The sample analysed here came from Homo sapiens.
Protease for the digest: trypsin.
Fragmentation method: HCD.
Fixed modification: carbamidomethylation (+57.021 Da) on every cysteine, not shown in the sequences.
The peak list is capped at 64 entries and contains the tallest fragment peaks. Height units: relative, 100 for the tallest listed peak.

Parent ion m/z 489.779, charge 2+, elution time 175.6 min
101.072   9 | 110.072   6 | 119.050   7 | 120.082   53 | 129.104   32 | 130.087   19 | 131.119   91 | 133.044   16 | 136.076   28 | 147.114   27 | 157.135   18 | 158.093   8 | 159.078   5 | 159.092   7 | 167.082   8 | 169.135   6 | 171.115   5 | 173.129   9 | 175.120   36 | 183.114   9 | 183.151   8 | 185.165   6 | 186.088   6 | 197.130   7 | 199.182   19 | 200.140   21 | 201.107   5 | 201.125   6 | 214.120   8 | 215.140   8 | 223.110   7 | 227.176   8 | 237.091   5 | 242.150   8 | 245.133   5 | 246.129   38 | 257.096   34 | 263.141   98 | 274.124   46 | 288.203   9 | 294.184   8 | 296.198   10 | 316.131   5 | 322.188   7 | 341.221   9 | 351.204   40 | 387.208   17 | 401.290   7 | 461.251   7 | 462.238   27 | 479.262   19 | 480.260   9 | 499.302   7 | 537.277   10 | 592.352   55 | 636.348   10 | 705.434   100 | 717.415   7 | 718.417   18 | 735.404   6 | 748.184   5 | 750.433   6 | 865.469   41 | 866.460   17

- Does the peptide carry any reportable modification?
  None to report.

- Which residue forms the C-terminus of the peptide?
  Lysine (K)

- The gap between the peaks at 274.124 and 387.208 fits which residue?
  The residue matching the gap of 113.084 is leucine or isoleucine (L/I), residue mass 113.084.

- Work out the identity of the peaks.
  y1 147.114, y2 294.184, y3 351.204, y4 479.262, y5 592.352, y6 705.434, y7 865.469, b2 274.124, b3 387.208, y1-18 129.104, y1-17 130.087, y4-18 461.251, y4-17 462.238, a2 246.129, internal QG-28 158.093, internal QG 186.088, internal LL-28 199.182, internal LL 227.176, internal LQ 242.150, immonium Q 101.072, immonium F 120.082, immonium C(cam) 133.044

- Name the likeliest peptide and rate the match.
  LCLLQGFK - 99%